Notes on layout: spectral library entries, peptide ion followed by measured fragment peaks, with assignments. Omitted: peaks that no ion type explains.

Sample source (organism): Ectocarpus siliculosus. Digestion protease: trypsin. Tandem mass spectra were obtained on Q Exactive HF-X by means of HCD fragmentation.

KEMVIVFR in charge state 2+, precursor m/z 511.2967
72.08[39] imm(V)
84.05[7] imm(E-H2O)
84.08[48] imm(K-NH3)
86.10[100] imm(L/I)
101.11[5] a1
102.06[9] imm(E)
120.08[23] imm(F)
158.09[4] y1-NH3
175.12[31] y1
240.13[10] b2-H2O
421.26[5] y3
534.34[11] y4
633.40[9] y5
764.45[25] y6
893.49[17] y7
Confidence: 99%

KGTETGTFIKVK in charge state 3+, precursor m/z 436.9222
102.06[10] imm(E)
120.08[100] imm(F)
129.10[81] y1-H2O
130.09[15] y1-NH3
147.11[28] y1
186.12[15] b2
246.18[8] y2
374.28[11] y3
487.36[11] y4
574.28[6] b6
634.43[9] y5
Confidence: 99%